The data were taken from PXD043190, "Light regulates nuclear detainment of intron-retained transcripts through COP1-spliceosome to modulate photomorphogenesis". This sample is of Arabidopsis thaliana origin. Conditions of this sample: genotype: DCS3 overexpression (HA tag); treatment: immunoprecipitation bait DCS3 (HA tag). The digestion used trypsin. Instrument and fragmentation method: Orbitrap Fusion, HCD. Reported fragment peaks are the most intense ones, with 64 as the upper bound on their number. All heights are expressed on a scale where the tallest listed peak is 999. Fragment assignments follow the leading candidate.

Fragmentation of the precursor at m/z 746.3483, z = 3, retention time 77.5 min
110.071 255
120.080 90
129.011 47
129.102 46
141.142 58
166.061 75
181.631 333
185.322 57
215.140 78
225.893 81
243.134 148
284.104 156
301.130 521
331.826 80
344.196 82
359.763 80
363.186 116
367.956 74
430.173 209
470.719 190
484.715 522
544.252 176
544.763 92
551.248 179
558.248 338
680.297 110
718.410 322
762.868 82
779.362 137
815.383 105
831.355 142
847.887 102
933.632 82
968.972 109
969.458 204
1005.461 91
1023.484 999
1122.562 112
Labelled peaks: 363.186 = y3 | 551.248 = y5 | 680.297 = y6 | 779.362 = y7 | 1023.484 = y9 | 1122.562 = y10 | 847.887 = y16^2 | 968.972 = y18^2 | 301.130 = b2 | 430.173 = b3 | 831.355 = b8 | 484.715 = b9^2 | 558.248 = b10^2 | 129.102 = y1-18 | 1005.461 = y9-18 | 215.140 = int. EI-28 | 243.134 = int. EI | 344.196 = int. FVP | 110.071 = imm(H) | 120.080 = imm(F)
Peptide call: YHEISGSGHFVPFVEGMTDK
Estimated probability: 0.99
Mods: none | Calculated monoisotopic mass: 2236.0259 Da | Share of listed intensity explained: 66% | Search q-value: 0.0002 | Neutral mass: 2236.023 Da